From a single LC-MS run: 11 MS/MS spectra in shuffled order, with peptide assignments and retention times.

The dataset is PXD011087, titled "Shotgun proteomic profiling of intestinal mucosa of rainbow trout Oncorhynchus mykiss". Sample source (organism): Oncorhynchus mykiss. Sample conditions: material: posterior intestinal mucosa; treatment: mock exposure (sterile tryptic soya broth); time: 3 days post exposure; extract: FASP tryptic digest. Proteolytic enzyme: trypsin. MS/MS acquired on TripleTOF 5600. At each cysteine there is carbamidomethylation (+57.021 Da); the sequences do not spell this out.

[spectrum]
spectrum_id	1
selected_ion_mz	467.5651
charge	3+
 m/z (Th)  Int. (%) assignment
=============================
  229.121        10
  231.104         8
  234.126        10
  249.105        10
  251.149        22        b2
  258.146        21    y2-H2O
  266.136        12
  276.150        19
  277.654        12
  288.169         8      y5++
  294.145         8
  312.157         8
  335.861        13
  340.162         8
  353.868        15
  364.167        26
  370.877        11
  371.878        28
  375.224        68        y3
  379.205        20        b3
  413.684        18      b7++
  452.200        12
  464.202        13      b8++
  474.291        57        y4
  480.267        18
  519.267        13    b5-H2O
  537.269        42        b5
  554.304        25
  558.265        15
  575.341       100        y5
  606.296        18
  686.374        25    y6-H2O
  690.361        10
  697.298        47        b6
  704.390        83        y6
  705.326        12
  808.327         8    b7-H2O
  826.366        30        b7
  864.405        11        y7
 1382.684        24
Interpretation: IHQTGCETVVEK
Chance of being right: 99%
tR = 19.9 min

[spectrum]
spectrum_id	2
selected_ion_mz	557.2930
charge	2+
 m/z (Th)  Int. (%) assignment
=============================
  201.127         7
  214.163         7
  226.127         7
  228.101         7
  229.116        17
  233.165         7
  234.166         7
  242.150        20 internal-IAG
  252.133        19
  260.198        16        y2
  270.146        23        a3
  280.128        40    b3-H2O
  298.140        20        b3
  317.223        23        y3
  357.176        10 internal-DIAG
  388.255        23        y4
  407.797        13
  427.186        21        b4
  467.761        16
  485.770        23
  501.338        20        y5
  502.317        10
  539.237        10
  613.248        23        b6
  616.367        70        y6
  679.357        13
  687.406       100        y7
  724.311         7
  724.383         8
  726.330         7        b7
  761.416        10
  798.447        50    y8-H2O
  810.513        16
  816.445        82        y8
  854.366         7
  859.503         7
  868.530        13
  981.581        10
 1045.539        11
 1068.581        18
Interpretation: (-17.03)-QSVEADIAGLK
Chance of being right: 99%
tR = 59.5 min

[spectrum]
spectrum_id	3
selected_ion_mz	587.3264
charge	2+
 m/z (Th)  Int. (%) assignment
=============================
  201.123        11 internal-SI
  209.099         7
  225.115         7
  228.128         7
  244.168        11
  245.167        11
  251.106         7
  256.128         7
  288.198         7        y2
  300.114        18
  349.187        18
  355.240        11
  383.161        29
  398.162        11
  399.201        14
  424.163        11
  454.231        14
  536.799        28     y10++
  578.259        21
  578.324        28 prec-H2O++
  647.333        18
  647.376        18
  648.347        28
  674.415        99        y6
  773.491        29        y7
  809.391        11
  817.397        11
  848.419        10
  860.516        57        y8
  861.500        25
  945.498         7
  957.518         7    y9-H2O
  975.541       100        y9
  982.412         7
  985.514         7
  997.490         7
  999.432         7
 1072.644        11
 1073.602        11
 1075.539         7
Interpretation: TPDSVSISVLR
Chance of being right: 99%
tR = 51.0 min

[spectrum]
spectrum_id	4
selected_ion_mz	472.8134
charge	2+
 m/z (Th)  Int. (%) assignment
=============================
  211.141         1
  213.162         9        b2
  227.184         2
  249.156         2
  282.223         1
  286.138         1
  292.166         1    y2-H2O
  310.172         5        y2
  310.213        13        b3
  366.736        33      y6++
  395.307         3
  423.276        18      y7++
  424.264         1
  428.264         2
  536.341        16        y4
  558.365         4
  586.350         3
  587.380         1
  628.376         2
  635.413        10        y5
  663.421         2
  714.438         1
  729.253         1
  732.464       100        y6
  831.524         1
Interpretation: VLPVILYK
Chance of being right: 99%
tR = 59.9 min

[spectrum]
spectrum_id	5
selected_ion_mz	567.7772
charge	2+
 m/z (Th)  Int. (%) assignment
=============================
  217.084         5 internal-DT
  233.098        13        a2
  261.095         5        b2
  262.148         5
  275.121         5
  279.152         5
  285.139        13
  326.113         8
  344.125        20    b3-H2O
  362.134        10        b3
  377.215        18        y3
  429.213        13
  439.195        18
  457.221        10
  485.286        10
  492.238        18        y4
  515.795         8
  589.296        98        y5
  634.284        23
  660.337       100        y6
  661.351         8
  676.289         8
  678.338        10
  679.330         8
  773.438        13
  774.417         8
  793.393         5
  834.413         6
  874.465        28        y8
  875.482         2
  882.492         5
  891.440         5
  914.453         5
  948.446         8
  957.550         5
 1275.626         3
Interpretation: EMTIAPDTTR
Chance of being right: 99%
tR = 33.0 min

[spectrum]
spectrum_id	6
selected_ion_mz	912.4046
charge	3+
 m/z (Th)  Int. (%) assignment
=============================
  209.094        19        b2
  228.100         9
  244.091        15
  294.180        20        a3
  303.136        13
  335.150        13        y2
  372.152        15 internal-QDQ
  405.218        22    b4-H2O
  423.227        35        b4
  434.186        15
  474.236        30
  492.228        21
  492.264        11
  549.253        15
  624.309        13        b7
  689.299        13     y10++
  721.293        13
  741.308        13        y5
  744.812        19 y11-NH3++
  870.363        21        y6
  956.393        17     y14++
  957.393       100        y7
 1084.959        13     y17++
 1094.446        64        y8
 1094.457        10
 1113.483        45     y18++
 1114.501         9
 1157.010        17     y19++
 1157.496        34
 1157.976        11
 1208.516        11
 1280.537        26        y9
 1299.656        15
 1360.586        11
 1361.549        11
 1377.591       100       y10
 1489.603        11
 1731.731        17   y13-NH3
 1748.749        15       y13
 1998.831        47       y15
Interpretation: (-17.03)-QPITSGGISYQDQPWHSECFVCR
Chance of being right: 99%
tR = 65.5 min

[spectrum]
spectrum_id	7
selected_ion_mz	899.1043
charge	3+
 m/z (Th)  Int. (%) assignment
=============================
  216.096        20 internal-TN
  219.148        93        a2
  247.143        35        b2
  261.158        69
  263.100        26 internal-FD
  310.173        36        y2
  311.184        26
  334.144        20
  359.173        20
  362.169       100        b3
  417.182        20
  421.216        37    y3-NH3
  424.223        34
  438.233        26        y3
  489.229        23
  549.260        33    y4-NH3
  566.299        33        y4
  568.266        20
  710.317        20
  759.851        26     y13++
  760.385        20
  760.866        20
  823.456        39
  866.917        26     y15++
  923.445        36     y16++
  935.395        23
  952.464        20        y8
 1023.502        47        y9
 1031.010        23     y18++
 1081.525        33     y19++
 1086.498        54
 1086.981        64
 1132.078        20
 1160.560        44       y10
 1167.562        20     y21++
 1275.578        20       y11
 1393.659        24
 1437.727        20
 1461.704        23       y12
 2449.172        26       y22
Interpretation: VFDATTNTLTIGWDHAEGTVQQYK
Chance of being right: 99%
tR = 67.3 min

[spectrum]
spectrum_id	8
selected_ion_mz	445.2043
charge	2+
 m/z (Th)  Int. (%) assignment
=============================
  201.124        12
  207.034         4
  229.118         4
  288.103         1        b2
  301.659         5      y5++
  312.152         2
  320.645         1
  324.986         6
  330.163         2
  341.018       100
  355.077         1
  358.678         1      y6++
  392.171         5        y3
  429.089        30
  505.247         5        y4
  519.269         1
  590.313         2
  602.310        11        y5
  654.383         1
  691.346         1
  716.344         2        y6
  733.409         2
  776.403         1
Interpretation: (+42.01)-MNPLCGR
Chance of being right: 99%
tR = 46.6 min

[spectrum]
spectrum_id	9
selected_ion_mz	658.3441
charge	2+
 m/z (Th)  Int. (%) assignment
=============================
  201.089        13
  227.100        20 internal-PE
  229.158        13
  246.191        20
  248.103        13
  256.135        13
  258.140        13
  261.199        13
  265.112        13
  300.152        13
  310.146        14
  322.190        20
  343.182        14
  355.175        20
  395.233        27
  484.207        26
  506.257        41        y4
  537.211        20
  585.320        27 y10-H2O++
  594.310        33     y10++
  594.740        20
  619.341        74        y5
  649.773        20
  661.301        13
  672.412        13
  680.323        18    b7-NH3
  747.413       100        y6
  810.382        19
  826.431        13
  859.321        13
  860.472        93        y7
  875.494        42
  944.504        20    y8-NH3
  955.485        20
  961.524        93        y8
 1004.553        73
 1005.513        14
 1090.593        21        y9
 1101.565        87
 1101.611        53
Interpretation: AGPETLQLTTER
Chance of being right: 99%
tR = 42.4 min

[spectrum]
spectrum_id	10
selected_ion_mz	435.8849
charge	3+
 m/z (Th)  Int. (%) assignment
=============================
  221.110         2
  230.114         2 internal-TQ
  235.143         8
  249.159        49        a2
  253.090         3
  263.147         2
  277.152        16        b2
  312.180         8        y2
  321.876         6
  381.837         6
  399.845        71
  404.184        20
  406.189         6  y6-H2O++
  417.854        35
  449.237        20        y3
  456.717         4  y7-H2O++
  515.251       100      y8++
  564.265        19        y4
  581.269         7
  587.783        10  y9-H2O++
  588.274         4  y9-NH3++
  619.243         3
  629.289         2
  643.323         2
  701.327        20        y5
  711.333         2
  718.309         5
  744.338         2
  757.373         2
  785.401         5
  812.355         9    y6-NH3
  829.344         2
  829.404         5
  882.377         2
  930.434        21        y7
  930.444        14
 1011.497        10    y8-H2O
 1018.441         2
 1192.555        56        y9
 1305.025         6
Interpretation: IYVTQHDHHR
Chance of being right: 99%
tR = 12.1 min

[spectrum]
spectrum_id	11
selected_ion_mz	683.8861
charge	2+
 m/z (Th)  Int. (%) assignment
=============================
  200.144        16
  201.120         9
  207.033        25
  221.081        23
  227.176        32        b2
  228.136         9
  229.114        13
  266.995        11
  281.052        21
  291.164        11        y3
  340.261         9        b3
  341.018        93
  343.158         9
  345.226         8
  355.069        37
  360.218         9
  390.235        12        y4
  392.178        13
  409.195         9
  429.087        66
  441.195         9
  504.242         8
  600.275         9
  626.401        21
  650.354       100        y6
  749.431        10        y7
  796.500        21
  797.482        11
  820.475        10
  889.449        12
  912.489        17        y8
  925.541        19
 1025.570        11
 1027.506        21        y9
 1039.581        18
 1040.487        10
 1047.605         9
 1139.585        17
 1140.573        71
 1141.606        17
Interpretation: LILDYVPYVSGK
Chance of being right: 99%
tR = 69.0 min